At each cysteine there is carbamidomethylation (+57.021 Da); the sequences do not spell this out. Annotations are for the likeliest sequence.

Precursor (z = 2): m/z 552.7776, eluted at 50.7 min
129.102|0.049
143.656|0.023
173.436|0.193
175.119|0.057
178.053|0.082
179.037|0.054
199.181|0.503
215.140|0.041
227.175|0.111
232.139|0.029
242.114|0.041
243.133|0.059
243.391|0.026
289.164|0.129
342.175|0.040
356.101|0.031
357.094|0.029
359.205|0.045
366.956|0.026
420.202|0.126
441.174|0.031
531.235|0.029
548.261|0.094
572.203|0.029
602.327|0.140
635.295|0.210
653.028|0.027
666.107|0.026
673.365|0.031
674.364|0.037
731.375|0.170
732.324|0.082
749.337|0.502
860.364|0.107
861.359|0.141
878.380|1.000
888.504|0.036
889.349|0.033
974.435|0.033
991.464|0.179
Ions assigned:
| m/z | ion |
|---|---|
| 175.119 | y1 |
| 232.139 | y2 |
| 289.164 | y3 |
| 420.202 | y4 |
| 548.261 | y5 |
| 635.295 | y6 |
| 749.337 | y7 |
| 878.380 | y8 |
| 991.464 | y9 |
| 227.175 | b2 |
| 531.235 | y5-NH3 |
| 860.364 | y8-H2O |
| 861.359 | y8-NH3 |
| 974.435 | y9-NH3 |
| 199.181 | a2 |
| 215.140 | internal LE-CO |
| 243.133 | internal LE |
Ranked matches:
1) LLENSQMGGR, 99%
PTMs: none
Matched intensity: 72%
Bonds covered: 9 of 9
Protein match: TBC1 domain family member 31 (Tbc1d31, Q6NXY1)
Position in protein: 867-876
Precursor neutral mass: 1103.541 Da
Order not shown by the fragments: none

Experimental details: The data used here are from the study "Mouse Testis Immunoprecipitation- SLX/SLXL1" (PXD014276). The sample was sourced from Mus musculus. Digested with trypsin. The fragments were produced by HCD.